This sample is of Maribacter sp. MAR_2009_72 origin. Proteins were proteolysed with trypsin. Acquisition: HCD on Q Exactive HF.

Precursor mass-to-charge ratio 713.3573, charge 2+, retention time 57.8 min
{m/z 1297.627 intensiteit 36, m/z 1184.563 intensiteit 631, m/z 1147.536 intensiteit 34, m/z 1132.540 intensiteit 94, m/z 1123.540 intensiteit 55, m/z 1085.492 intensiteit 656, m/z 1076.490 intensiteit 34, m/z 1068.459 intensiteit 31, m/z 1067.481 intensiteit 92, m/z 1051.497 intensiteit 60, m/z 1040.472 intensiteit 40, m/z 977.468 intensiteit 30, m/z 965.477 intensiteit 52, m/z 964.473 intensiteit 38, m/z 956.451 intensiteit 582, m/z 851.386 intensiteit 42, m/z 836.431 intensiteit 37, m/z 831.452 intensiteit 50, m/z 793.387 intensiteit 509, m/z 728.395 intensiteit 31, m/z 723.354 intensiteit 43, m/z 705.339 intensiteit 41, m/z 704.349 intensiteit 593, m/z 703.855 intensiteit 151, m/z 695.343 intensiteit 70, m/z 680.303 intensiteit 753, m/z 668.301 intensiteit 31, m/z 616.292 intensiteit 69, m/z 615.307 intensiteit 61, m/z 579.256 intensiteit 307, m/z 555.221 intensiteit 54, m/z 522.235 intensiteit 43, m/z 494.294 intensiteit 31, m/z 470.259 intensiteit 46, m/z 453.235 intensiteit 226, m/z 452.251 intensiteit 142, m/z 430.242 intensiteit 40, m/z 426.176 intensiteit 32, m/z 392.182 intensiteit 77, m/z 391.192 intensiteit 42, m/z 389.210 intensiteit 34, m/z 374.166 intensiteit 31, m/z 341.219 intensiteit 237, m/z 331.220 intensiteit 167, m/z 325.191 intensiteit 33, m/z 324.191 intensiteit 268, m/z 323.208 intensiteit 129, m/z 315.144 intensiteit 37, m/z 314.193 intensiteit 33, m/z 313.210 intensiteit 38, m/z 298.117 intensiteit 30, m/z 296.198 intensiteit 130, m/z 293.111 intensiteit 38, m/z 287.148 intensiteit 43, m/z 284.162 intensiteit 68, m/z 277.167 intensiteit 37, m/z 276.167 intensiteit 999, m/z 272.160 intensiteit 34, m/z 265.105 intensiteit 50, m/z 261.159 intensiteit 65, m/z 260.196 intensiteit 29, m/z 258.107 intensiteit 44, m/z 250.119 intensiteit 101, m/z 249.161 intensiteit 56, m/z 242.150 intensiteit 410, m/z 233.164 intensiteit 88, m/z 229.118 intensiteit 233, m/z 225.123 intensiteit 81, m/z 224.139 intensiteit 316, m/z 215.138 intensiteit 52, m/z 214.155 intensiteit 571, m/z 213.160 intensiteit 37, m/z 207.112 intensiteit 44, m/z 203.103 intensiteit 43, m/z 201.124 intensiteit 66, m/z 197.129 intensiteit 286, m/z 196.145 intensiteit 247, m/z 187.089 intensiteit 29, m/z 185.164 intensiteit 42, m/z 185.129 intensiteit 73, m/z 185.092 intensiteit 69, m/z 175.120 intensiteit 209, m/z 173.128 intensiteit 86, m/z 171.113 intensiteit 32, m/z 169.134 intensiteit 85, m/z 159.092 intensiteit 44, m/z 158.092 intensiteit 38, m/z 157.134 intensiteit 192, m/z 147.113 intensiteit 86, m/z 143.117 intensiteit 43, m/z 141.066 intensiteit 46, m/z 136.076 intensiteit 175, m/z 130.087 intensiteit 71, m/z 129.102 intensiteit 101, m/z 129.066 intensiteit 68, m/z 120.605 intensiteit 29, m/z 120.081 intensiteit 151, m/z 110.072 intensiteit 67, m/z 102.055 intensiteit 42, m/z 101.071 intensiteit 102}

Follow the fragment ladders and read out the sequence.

Precursor m/z 713.3573, charge 2+, neutral mass 1424.700 Da.

y series read C-terminus first; origin at water plus a proton (19.018):
y1 175.120: +156.102 = R
y2 276.167: +101.047 = T
y3 391.192: +115.025 = D
y4 522.235: +131.043 = M
y5 579.256: +57.021 = G
y6 680.303: +101.047 = T
y7 793.387: +113.084 = L/I
y8 956.451: +163.064 = Y
y9 1085.492: +129.041 = E
y10 1184.563: +99.071 = V
Difference between MH+ and the last y ion: 241.14 = a mass that would fit L/I + Q

b ions read from the N-terminal end; the starting point is a proton (1.007):
b2 242.150: +241.143 = a mass that would fit L/I + Q
b3 341.219: +99.069 = V
b4 470.259: +129.040 = E

Together the steps give [241.143]VEYLTGMDTR, with each open stretch written as its mass. L = Leu or Ile.

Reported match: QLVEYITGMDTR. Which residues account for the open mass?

241.143 = QL (calculated 241.143)
Whole peptide: calculated 1424.697 Da, measured 1424.700.

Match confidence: 99%
Fragment ions:
175.120	y1 +R
276.167	y2 +T
391.192	y3 +D
522.235	y4 +M
579.256	y5 +G
680.303	y6 +T
793.387	y7 +I
956.451	y8 +Y
1085.492	y9 +E
1184.563	y10 +V
242.150	b2 +QL
341.219	b3 +V
470.259	b4 +E
158.092	y1-NH3
374.166	y3-NH3
1067.481	y9-H2O
1068.459	y9-NH3
224.139	b2-H2O
225.123	b2-NH3
323.208	b3-H2O
324.191	b3-NH3
452.251	b4-H2O
453.235	b4-NH3
616.292	b5-NH3
728.395	b6-H2O
1132.540	b10-H2O
101.071	a1
214.155	a2
704.349	precursor-H2O++
185.164	int LV-CO
197.129	int IT-H2O
201.124	int VE-CO
213.160	int LV
215.138	int IT
229.118	int VE
272.160	int ITG
293.111	int EY
392.182	int VEY
102.055	immonium E
136.076	immonium Y